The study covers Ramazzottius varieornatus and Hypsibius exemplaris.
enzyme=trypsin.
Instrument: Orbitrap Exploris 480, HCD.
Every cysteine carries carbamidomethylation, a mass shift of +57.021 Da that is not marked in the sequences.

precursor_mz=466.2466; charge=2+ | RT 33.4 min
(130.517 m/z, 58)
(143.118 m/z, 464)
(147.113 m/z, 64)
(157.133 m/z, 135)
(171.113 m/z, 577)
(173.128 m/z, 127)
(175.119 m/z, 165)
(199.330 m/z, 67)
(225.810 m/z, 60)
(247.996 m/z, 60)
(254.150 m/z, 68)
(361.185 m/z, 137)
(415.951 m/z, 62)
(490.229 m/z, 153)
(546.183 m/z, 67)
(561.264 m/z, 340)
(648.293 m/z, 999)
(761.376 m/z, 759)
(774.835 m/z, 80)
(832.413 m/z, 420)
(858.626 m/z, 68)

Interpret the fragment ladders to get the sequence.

Precursor m/z 466.2466, charge 2+, neutral mass 930.479 Da.

y series, reading in from the C-terminus, initial value water plus a proton (19.018):
y1 175.119: +156.101 = R
y(n) 361.185: +186.066 = a gap consistent with W, or A + D, or E + G
y(n) 490.229: +129.044 = E
y(n) 561.264: +71.035 = A
y(n) 648.293: +87.029 = S
y(n) 761.376: +113.083 = L/I
y(n) 832.413: +71.037 = A
The whole peptide (MH+) lies 99.07 above the last y ion, matching V

Result: VALSAE<gap 186.066>R, incomplete where a mass is shown. Leu and Ile weigh the same, so both are written L.

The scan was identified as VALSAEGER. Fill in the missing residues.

186.066 Da is GE, whose residues add up to 186.064.
Calculated mass 930.477 Da; observed 930.479 Da.

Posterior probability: 99%
Peak labels: {"648.293": "y6", "761.376": "y7", "171.113": "b2", "143.118": "a2", "832.413": "y8", "561.264": "y5", "175.119": "y1", "490.229": "y4", "361.185": "y3"}